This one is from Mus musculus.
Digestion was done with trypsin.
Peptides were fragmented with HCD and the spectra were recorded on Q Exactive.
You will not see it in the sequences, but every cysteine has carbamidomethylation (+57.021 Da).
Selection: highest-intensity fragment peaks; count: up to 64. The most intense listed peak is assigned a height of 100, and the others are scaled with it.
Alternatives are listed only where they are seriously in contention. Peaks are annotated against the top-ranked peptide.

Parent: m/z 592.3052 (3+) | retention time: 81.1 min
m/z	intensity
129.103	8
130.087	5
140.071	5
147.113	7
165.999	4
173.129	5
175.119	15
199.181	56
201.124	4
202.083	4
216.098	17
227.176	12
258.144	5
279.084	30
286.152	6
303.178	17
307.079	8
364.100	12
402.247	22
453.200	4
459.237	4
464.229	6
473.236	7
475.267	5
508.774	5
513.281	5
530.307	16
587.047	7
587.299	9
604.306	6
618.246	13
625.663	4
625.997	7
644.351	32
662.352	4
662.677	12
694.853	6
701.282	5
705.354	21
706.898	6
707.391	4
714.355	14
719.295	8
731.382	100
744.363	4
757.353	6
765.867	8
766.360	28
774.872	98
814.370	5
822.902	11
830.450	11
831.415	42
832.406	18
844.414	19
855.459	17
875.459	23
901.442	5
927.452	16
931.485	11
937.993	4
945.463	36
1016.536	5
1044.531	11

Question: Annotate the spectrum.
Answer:
175.12	y1
303.18	y2
402.25	y3
530.31	y4
644.35	y5
731.38	y6
830.45	y7
694.85	y11^2
774.87	y12^2
831.42	y13^2
227.18	b2
844.41	b6
945.46	b7
473.24	b7^2
1044.53	b8
286.15	y2-17
513.28	y4-17
714.36	y6-17
765.87	y12-18^2
766.36	y12-17^2
822.90	y13-17^2
927.45	b7-18
464.23	b7-18^2
199.18	a2
1016.54	a8
173.13	internal-TV-28
201.12	internal-TV
202.08	internal-SN
618.25	internal-CRWD

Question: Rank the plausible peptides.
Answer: IICRWDTVSNQVQR
Posterior probability: 0.99
Close rivals: none in contention

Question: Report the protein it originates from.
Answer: Regucalcin (Rgn, Q64374), residues 38 to 51.

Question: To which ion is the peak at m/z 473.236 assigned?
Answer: Assignment for m/z 473.236: b7^2, i.e. the first 7 residues (IICRWDT), charge 2+.

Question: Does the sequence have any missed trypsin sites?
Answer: 1, C-terminal to R4.

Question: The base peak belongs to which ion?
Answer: The peak at m/z 731.382 is assigned to y6, which represents the last 6 residues (SNQVQR), charge 1+.